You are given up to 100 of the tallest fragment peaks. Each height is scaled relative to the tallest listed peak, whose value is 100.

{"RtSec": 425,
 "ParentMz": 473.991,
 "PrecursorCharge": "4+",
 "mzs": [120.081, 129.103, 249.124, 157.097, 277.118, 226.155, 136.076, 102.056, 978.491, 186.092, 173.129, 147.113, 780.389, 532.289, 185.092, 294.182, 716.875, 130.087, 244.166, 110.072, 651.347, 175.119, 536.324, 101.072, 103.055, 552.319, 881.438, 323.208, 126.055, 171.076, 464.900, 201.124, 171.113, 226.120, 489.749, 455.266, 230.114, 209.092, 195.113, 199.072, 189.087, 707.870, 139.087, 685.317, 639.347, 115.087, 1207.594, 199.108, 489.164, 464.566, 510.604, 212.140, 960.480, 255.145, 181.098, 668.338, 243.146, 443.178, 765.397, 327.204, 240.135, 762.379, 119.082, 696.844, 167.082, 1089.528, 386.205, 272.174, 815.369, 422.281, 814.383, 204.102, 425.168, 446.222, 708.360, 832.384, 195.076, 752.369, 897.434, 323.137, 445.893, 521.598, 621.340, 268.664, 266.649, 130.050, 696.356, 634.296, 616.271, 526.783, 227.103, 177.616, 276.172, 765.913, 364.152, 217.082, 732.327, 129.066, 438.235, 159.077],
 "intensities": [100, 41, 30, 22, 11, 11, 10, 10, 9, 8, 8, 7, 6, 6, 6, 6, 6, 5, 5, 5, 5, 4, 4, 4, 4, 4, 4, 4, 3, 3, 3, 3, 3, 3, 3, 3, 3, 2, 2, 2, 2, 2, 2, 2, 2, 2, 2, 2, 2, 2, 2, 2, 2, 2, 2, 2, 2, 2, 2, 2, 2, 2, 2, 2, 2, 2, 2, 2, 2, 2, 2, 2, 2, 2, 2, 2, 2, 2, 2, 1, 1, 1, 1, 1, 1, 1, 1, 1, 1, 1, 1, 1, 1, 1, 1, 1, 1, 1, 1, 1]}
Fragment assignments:
ion	m/z
y1	147.113
y2	294.182
y3	422.281
y4	536.324
y4++	268.664
y5	651.347
y6	780.389
y7	881.438
y8	978.491
y8++	489.749
y10	1207.594
y12++	716.875
y13++	765.397
y13+++	510.604
b2	277.118
b3	364.152
y1-H2O	129.103
y1-NH3	130.087
y2-H2O	276.172
y6-H2O	762.379
y8-H2O	960.480
y9-NH3	1089.528
y12-H2O++	707.870
y12-NH3++	708.360
a2	249.124
internal SP-CO	157.097
internal SP-H2O	167.082
internal PT-CO	171.113
internal PT-H2O	181.098
internal SP	185.092
internal ES-CO	189.087
internal PP	195.113
internal ES-H2O	199.072
internal PT	199.108
internal ES	217.082
internal QP	226.120
internal PK	226.155
internal TQ	230.114
internal NK	243.146
internal PPK	323.208
internal PKT	327.204
internal PTED	443.178
internal PPKTQ	552.319
internal PTEDNK	685.317
Q immonium	101.072
E immonium	102.056
F immonium	120.081
Candidate sequences:
1. FESPPKTQPTEDNKFK	firm, 99%
Chemical formula: C85H129N21O28
Monoisotopic mass: 1891.9316 Da
Intensity explained: 72%
Source protein: DNA (cytosine-5)-methyltransferase 1 (DNMT1, P26358)
Protein's organism: Homo sapiens
Measured neutral mass: 1891.935 Da
Order not shown by the fragments: F1-E2, P5-K6, T7-Q8

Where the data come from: The sample material stems from Homo sapiens. Conditions of this sample: material: peripheral blood mononuclear cells; treatment: inflammatory stimulation plus dexamethasone; extract: nuclear proteins; method: Q Exactive LC-MS/MS. The enzyme used for digestion was trypsin. Fragmentation was carried out by HCD.